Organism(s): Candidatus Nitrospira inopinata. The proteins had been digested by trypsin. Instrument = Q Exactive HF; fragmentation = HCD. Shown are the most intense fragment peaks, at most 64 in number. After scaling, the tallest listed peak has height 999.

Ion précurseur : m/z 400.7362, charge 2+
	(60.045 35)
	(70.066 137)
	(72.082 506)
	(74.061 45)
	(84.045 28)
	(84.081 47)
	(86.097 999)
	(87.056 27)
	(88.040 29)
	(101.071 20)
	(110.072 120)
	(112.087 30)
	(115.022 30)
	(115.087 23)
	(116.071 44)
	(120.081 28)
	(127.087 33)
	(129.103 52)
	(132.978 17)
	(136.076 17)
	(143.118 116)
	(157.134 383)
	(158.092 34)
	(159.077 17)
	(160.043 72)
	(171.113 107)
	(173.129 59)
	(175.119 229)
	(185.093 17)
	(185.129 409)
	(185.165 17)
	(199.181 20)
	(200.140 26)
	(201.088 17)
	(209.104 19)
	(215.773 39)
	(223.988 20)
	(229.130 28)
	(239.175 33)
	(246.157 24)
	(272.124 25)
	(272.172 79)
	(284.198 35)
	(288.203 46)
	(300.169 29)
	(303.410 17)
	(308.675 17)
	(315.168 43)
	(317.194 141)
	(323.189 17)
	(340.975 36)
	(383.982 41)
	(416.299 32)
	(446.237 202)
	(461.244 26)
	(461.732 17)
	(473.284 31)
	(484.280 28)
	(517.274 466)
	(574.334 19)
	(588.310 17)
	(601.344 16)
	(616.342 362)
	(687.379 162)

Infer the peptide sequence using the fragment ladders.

The neutral mass calculated from the precursor m/z 400.7362 and charge 2+ is 799.458 Da.

y-ion ladder, read starting at the C-terminus, from H2O plus a proton (19.018):
y1 175.119: +156.101 = R
y2 246.157: +71.038 = A
y3 317.194: +71.037 = A
y4 446.237: +129.043 = E
y5 517.274: +71.037 = A
y6 616.342: +99.068 = V
y7 687.379: +71.037 = A
From: last y ion; to: whole peptide (MH+); difference: 113.09 = L/I

b-ion series, N-terminus onward, starting at 1.007 (a proton):
b2 185.129: +184.122 = a mass that would fit A + L/I
b3 284.198: +99.069 = V
b5 484.280: +200.082 = a mass that would fit A + E
What remains between the final b ion and the whole peptide (MH+, less water)? 298.17 = an unresolved gap

The match is LAVAEAAR (calculated mass 799.455 Da). The mass differences alone cannot distinguish L from I.

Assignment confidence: high, 99%
Ions assigned: {"immonium V": 72.082, "immonium E-H2O": 84.045, "immonium L/I": 86.097, "immonium R-NH3": 112.087, "AV-CO internal": 143.118, "a2": 157.134, "y1-NH3": 158.092, "AV internal": 171.113, "y1": 175.119, "b2": 185.129, "AE internal": 201.088, "y2-NH3": 229.130, "y2": 246.157, "AEA internal": 272.124, "b3": 284.198, "y3-NH3": 300.169, "y6²⁺": 308.675, "y3": 317.194, "y4": 446.237, "b5": 484.280, "y5": 517.274, "y6": 616.342, "y7": 687.379}